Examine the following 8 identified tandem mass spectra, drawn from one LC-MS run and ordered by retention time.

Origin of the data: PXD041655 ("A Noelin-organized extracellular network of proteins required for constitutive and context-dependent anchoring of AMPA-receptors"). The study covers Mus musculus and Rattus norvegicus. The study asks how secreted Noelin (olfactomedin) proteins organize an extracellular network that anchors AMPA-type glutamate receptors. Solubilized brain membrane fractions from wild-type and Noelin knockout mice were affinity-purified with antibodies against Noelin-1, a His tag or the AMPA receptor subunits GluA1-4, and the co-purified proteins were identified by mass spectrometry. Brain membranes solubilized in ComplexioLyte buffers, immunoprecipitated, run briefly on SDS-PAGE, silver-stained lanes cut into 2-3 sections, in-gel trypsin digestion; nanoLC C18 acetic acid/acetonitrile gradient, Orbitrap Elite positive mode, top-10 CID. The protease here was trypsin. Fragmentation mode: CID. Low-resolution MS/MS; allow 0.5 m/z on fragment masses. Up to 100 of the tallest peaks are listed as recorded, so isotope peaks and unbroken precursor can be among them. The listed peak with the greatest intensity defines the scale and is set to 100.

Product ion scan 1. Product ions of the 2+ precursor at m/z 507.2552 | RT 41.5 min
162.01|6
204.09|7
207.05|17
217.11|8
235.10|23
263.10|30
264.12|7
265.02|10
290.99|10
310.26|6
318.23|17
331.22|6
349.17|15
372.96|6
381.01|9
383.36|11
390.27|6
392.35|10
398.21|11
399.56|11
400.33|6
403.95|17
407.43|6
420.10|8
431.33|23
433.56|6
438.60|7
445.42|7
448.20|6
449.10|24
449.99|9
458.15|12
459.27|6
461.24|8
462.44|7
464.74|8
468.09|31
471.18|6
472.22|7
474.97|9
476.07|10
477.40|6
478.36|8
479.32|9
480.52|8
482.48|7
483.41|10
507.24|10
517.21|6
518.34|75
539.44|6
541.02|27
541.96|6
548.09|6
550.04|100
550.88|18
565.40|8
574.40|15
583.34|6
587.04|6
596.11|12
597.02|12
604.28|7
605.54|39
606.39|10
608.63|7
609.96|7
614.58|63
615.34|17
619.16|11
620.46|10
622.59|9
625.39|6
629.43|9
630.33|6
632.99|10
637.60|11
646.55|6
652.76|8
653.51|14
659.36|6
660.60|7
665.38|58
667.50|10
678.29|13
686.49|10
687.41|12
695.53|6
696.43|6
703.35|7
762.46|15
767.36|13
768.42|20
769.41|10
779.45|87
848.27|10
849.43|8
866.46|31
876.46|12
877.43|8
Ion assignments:
204.09: y(2)
207.05: a(2)
217.11: b(2)-H2O
235.10: b(2)
318.23: y(3)
331.22: b(3)-H2O
349.17: b(3)
390.27: y(7)^2
431.33: y(4)
518.34: y(5)
583.34: b(5)
665.38: y(6)
678.29: b(6)-H2O
762.46: y(7)-NH3
779.45: y(7)
866.46: y(8)
Sequences that fit:
1) FSNFSINGK, probability 99%
Formula: C46H68N12O14
Explained intensity: 29%
Neutral mass: 1012.496 Da

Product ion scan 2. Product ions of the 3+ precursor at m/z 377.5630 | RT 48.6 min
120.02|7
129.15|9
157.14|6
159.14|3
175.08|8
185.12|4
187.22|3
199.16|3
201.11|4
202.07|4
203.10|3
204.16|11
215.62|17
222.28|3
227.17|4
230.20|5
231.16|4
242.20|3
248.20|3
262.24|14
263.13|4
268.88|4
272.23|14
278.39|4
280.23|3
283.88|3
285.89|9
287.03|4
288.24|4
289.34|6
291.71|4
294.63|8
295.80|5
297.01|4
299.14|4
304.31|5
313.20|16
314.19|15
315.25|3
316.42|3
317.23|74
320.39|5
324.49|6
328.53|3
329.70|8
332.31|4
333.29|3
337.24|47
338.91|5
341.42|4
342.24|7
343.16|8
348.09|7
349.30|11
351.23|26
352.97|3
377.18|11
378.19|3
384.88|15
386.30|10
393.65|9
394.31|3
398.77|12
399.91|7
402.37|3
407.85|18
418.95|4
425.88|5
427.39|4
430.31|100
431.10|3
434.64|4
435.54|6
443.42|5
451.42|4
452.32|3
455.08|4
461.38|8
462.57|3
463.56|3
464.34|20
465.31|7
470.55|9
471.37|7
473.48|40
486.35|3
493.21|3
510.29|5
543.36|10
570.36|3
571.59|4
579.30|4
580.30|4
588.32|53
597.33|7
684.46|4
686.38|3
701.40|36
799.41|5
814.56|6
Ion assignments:
129.15: y(1)-H2O
204.16: y(2)
215.62: y(4)^2
272.23: y(5)^2
285.89: b(6)-H2O^2
294.63: b(6)^2
317.23: y(3)
351.23: b(7)^2
386.30: b(4)
398.77: b(8)-H2O^2
407.85: b(8)^2
430.31: y(4)
464.34: b(9)^2
473.48: b(5)
543.36: y(5)
588.32: b(6)
701.40: b(7)
814.56: b(8)
Sequences that fit:
1) KSGLSDIILGK, probability 99%
Formula: C50H91N13O16
Explained intensity: 50%
Protein match: Epidermal growth factor receptor substrate 15-like 1 (Eps15l1, Q60902)
Protein positions: 45-55
Neutral mass: 1129.667 Da

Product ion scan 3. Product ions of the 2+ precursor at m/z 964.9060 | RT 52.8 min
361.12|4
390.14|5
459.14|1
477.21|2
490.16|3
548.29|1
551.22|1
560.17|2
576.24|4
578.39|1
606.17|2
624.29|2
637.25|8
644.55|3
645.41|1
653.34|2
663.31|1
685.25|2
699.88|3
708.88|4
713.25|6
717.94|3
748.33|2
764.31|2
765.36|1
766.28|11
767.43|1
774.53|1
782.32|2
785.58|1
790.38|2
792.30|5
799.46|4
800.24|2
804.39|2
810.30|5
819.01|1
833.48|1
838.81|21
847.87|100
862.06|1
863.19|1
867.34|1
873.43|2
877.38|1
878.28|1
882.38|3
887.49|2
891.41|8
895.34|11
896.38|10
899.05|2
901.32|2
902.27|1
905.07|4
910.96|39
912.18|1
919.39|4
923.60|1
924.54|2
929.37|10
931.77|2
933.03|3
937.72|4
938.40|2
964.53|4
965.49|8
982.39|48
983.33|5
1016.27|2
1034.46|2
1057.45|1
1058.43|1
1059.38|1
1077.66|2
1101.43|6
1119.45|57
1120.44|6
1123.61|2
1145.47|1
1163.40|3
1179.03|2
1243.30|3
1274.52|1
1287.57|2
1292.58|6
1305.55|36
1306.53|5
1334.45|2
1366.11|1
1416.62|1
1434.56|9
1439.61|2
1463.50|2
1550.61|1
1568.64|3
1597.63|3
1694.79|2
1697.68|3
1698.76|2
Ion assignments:
361.12: y(3)
477.21: b(4)-H2O
490.16: y(4)
606.17: b(5)-H2O
624.29: b(5)
637.25: y(5)
717.94: y(11)^2
748.33: y(6)-H2O
766.28: y(6)
767.43: y(6) 13C
792.30: b(6)-H2O
799.46: y(12)^2
810.30: b(6)
838.81: y(13)-H2O^2
847.87: y(13)^2
882.38: y(14)-H2O^2
891.41: y(14)^2
895.34: y(7)
919.39: a(7)
929.37: b(7)-H2O
982.39: y(8)
983.33: y(8) 13C
1101.43: y(9)-H2O
1119.45: y(9)
1120.44: y(9) 13C
1163.40: b(9)
1287.57: y(10)-H2O
1292.58: b(10)
1305.55: y(10)
1306.53: y(10) 13C
1434.56: y(11)
1568.64: b(12)
1597.63: y(12)
1694.79: y(13)
1697.68: b(13)
1698.76: b(13) 13C
Sequences that fit:
1) FSPYEWHSEEFEEGR, probability 99%
Formula: C88H113N21O29
Explained intensity: 70%
Neutral mass: 1927.797 Da

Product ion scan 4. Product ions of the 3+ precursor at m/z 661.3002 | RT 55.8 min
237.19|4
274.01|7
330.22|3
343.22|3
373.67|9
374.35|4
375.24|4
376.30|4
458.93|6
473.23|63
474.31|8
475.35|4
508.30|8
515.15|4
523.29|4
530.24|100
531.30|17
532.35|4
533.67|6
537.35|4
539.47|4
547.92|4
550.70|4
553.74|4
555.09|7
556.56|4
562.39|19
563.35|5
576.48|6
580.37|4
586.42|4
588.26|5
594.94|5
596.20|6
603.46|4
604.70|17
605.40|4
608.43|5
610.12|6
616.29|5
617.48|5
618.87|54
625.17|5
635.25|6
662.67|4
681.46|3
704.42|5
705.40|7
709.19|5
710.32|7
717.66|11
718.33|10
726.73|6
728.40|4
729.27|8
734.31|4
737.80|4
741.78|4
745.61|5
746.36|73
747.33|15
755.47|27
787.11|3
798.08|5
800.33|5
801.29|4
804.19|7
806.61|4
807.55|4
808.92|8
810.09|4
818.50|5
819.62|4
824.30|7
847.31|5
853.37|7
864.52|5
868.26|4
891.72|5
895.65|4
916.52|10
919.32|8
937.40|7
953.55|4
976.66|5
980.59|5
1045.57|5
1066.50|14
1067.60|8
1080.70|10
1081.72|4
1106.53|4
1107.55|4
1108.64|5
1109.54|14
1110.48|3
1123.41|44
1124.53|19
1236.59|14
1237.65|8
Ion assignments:
373.67: y(7)^2
473.23: y(4)
474.31: y(4) 13C
508.30: b(4)
523.29: y(10)^2
530.24: y(5)
531.30: y(5) 13C
562.39: b(10)^2
618.87: b(11)^2
710.32: b(6)
728.40: y(7)-H2O
746.36: y(7)
747.33: y(7) 13C
755.47: b(14)^2
824.30: b(7)
916.52: y(9)
937.40: b(8)
1045.57: y(10)
1066.50: b(9)
1067.60: b(9) 13C
1123.41: b(10)
1124.53: b(10) 13C
1236.59: b(11)
1237.65: b(11) 13C
Sequences that fit:
1) FSLC(cam)SDNLEGISEGPSNR, probability 99%
Formula: C81H128N24O32S
Explained intensity: 58%
Neutral mass: 1980.879 Da

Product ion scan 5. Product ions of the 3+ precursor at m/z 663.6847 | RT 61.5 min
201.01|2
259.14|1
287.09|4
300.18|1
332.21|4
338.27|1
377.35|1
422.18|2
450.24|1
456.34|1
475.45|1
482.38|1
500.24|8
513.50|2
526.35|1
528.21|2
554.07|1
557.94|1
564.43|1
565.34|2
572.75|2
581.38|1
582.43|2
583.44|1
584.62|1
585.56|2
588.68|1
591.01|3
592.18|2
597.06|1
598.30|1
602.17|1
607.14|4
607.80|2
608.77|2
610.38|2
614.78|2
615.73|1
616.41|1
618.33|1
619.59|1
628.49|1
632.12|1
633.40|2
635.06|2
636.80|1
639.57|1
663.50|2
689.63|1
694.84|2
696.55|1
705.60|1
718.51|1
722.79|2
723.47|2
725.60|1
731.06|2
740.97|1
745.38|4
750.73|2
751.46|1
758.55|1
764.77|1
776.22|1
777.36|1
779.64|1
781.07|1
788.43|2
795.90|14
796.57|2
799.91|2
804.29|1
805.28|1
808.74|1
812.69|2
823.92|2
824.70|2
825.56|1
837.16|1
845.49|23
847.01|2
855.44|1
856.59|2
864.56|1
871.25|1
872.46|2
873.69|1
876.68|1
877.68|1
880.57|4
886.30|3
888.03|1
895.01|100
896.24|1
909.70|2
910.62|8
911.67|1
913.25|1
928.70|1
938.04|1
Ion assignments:
500.24: b(5)
745.38: y(12)^2
795.90: y(13)^2
845.49: b(8) or y(14)^2
895.01: y(15)^2
910.62: y(7)-H2O
911.67: y(7)-H2O 13C
Sequences that fit:
1) TVVVTTIMESPYVMYKK, probability 90%
Formula: C91H149N19O26S2
Explained intensity: 51%
Neutral mass: 1988.032 Da

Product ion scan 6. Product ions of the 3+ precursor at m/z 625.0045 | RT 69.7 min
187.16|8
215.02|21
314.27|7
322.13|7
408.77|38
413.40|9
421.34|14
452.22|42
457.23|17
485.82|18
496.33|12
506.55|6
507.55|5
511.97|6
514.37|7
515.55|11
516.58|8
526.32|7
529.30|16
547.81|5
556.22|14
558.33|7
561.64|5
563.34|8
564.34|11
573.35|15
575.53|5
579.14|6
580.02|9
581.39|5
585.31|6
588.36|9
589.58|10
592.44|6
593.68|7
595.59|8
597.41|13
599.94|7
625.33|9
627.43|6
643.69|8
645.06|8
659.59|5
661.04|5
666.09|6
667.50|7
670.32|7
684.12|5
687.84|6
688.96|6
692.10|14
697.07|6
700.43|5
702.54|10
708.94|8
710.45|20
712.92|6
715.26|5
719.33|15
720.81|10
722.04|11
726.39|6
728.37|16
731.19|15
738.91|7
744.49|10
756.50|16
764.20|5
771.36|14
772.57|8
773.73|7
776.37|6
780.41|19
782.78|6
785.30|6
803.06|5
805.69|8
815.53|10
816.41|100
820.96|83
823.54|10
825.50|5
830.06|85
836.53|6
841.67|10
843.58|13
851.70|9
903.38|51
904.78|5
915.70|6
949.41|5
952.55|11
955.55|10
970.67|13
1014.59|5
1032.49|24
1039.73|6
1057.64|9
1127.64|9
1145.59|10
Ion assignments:
187.16: a(2)
215.02: b(2)
314.27: b(3)
408.77: y(6)^2
413.40: b(4)
421.34: b(8)^2
452.22: y(7)^2
457.23: y(3)
485.82: b(9)^2
496.33: b(5)-H2O
514.37: b(5)
529.30: b(10)^2
556.22: y(4)
573.35: y(9)^2
597.41: b(6)-H2O
708.94: b(13)^2
710.45: b(7)-H2O
719.33: y(5)
722.04: y(12)-H2O^2
728.37: b(7)
731.19: y(12)^2
780.41: y(13)^2
816.41: y(6)
820.96: y(14)-H2O^2
823.54: b(8)-H2O
830.06: y(14)^2
841.67: b(8)
903.38: y(7)
952.55: b(9)-H2O
970.67: b(9)
1032.49: y(8)
1057.64: b(10)
1145.59: y(9)
Sequences that fit:
1) TIVVTTILESPYVM(ox)YK, probability 99%
Formula: C87H141N17O26S
Explained intensity: 61%
Neutral mass: 1871.992 Da

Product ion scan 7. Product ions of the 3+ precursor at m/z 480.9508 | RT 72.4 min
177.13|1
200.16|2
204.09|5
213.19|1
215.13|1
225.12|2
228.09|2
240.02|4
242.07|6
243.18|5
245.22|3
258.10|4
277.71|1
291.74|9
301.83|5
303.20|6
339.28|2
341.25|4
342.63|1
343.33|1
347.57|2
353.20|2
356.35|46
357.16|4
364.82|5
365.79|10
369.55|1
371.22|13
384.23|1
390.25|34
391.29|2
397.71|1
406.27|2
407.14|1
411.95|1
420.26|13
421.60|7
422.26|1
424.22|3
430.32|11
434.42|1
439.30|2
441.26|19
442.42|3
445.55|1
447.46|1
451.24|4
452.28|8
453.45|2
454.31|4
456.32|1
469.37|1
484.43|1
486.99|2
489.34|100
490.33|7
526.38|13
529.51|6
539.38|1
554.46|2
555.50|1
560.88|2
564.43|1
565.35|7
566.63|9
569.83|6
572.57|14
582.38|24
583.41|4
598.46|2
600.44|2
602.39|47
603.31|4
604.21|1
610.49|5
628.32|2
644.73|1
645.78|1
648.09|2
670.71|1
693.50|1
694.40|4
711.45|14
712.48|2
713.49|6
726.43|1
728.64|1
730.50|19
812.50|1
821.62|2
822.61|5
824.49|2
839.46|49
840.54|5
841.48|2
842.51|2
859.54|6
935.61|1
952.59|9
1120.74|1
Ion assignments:
204.09: y(2)
242.07: b(2)
245.22: y(5)^2
291.74: b(5)^2
301.83: y(6)^2
303.20: y(3)
356.35: b(6)^2
365.79: y(7)^2
390.25: y(4)
391.29: y(4) 13C
420.26: b(7)^2
430.32: y(8)^2
441.26: a(4)
451.24: b(4)-H2O
452.28: b(4)-NH3
453.45: b(4)-NH3 13C
486.99: y(9)^2
489.34: y(5)
490.33: y(5) 13C
526.38: b(9)^2
560.88: b(10)-H2O^2
565.35: b(5)-NH3
569.83: b(10)^2
582.38: b(5)
583.41: b(5) 13C
600.44: y(11)^2
602.39: y(6)
603.31: y(6) 13C
610.49: b(11)-H2O^2
648.09: b(12)^2
694.40: b(6)-NH3
711.45: b(6)
713.49: y(7)-NH3
730.50: y(7)
839.46: b(7)
840.54: b(7) 13C
842.51: y(8)-NH3
859.54: y(8)
952.59: b(8)
Sequences that fit:
1) LQNILEQIVSVGK, probability 99%
Formula: C64H113N17O20
Explained intensity: 77%
Neutral mass: 1439.831 Da

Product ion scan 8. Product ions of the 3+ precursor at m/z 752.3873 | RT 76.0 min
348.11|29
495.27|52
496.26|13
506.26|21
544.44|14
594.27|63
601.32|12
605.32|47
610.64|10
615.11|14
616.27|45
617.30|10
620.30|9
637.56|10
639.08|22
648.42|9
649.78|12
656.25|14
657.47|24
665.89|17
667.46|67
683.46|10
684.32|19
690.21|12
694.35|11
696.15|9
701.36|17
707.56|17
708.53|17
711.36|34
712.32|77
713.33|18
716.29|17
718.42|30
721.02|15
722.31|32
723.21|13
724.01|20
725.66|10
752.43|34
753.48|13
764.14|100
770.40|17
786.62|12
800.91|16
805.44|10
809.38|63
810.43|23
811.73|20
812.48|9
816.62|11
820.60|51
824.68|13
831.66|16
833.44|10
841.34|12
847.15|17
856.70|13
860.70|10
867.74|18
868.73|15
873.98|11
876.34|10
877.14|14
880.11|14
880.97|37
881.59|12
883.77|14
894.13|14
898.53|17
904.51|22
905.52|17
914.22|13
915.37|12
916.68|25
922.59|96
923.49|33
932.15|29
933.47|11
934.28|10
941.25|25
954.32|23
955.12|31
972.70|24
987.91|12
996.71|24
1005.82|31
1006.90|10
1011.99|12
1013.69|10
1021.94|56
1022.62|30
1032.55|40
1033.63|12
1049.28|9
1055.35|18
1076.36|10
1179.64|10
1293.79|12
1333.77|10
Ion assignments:
348.11: y(3)
495.27: y(4)
496.26: y(4) 13C
594.27: y(5)
616.27: b(5)
617.30: b(5) 13C
667.46: b(11)^2
701.36: a(6)
711.36: b(6)-H2O
712.32: b(6)-NH3
713.33: b(6)-NH3 13C
722.31: y(6)
723.21: y(6) 13C
724.01: b(12)^2
764.14: y(13)^2
809.38: y(7)
810.43: y(7) 13C
820.60: y(14)^2
831.66: b(14)^2
877.14: y(15)^2
880.97: b(15)^2
904.51: y(8)-H2O
922.59: y(8)
923.49: y(8) 13C
941.25: y(16)^2
1005.82: y(17)^2
Sequences that fit:
1) NMEQLLPFFNVLSQVFNSK, probability 99%
Formula: C104H159N25O29S
Explained intensity: 45%
Neutral mass: 2254.140 Da